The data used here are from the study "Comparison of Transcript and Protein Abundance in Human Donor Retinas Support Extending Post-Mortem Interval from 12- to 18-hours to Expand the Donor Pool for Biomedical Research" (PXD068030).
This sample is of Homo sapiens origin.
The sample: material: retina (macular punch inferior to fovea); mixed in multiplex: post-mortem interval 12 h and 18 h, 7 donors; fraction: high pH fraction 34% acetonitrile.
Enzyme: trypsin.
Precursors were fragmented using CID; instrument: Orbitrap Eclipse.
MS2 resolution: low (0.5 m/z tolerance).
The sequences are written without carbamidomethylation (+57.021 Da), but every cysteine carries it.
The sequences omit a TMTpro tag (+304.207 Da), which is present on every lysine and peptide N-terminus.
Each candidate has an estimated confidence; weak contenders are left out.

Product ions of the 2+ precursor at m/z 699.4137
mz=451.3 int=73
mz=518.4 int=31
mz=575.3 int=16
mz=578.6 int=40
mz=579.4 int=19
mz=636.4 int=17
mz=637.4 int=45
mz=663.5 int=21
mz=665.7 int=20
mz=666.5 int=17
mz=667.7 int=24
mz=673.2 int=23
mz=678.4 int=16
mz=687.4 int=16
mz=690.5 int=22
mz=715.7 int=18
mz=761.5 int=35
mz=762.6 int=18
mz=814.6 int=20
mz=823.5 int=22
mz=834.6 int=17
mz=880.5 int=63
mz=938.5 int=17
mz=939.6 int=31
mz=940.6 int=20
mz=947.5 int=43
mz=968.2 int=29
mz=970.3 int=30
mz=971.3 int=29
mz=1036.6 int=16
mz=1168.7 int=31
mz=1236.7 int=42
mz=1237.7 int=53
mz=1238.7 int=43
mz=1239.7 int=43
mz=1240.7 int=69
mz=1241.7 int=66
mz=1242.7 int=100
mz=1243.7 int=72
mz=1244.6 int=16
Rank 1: GGVGWWK
Certainty: firm
Other possibilities: -
Modified residues: only the fixed ones; Chemical formula: C55[13C]14H102N12[15N]4O14; Calculated mass: 1396.8113 Da; Precursor mass error: +1.1 ppm; Share of listed intensity explained: 29%; Bonds covered: 5 of 6; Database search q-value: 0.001; From protein: Endoplasmic reticulum lectin 1 (ERLEC1, Q96DZ1); Position in protein: 347-353; Protein's organism: Homo sapiens; Order not shown by the fragments: G2-V3
What each peak is:
  451.3 y1
  518.4 b3
  575.3 b4
  637.4 y2
  690.5 parent-H2O 2+
  761.5 b5
  762.6 b5 isotope
  823.5 y3
  880.5 y4
  947.5 b6
  1036.6 y6